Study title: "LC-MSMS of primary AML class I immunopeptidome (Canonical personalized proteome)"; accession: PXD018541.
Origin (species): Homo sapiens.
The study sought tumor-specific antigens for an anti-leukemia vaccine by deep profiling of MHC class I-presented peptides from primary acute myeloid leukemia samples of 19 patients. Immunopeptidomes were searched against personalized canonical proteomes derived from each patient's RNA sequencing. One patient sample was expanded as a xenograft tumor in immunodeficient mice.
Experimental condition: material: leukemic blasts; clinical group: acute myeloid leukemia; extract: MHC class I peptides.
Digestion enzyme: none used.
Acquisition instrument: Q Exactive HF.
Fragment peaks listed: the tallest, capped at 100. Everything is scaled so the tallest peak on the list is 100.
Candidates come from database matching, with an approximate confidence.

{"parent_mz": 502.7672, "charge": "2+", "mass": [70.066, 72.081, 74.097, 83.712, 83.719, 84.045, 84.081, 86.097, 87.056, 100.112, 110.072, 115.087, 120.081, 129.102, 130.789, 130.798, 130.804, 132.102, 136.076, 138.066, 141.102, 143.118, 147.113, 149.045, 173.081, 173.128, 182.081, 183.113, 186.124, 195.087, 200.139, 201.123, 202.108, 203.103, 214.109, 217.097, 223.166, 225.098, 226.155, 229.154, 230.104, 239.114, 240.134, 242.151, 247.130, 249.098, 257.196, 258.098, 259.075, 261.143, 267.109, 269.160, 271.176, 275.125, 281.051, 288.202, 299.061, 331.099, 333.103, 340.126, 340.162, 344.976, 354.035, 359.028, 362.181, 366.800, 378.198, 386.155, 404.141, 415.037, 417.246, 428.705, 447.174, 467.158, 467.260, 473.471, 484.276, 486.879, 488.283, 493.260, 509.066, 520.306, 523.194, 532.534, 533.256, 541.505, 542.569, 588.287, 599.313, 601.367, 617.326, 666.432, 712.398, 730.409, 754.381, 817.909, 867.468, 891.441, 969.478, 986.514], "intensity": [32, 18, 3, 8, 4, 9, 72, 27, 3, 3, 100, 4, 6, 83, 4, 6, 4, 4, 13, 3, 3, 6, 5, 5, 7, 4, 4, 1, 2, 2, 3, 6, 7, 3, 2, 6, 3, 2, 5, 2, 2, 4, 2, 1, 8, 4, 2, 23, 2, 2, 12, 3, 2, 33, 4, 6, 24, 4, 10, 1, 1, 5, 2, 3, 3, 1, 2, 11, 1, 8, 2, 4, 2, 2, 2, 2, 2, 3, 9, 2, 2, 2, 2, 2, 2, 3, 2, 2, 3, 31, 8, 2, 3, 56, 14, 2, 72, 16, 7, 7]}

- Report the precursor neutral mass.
  1003.520 Da, from (m/z − 1.00728) × 2.

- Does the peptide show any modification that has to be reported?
  No, nothing to report.

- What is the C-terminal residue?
  L/I, leucine or isoleucine.

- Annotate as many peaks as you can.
  E-18 immonium	84.045
L/I immonium	86.097
H immonium	110.072
y1	132.102
a2	247.130
y2-17	271.176
b2	275.125
y2	288.202
b3-18	386.155
y3	417.246
b7-17^2	428.705
y4	488.283
b5	588.287
y5	601.367
y6-18	712.398
y6	730.409
y7	867.468

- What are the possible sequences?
    HHELAERL, probability 0.99

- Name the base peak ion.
  m/z 110.072, ion H immonium, the immonium ion of histidine.